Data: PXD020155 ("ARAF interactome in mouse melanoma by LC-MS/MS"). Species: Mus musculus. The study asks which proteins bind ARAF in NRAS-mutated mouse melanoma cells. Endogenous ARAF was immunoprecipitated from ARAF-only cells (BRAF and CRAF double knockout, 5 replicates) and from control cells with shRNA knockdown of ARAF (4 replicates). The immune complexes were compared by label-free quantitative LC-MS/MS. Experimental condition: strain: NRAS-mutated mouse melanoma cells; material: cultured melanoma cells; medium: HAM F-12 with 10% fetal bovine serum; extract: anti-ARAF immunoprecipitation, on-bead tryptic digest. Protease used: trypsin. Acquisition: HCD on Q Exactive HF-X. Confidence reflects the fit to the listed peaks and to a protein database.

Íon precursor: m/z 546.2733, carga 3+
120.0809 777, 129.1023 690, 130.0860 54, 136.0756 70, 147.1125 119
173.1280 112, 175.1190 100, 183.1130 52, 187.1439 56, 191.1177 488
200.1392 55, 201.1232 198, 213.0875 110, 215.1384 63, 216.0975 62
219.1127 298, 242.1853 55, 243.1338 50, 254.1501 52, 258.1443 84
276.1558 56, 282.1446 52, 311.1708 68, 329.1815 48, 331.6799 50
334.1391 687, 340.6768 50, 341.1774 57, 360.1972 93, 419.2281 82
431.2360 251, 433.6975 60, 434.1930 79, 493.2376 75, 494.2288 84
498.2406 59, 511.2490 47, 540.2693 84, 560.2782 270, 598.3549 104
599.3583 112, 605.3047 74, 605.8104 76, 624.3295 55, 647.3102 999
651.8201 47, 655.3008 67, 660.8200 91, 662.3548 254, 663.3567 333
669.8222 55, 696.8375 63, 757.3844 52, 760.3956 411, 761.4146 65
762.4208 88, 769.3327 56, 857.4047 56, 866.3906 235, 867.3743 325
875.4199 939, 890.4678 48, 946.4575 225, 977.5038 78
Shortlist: {"QGLETLKPDYSEQ(deam)K": "90%"}
PTMs: deamidation on Q13 | Error: -0.7 ppm | Explained intensity: 20% | Backbone bonds with an ion: 7 of 13 | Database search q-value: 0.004 | Protein match: FMR1-interacting protein NUFIP2 (Nufip2, Q5F2E7) | Residues: 256-269 | Neutral mass: 1635.798 Da | Order not shown by the fragments: Q1-L3, T5-L6, P8-D9, Y10-E12
Labelled peaks:
- y_1, 147.1125
- y_2, 276.1558
- y_5, 655.3008
- y_7, 867.3743
- y_7^2, 434.1930
- y_8^2, 498.2406
- y_10^2, 605.3047
- y_11^2, 669.8222
- y_1-18, 129.1023
- y_1-17, 130.0860
- y_2-18, 258.1443
- y_11-18^2, 660.8200
- b_3-17, 282.1446
- b_5-18, 511.2490
- b_6-18, 624.3295
- parent-18^3, 540.2693
- imm(Y), 136.0756
- y_10^2+i, 605.8104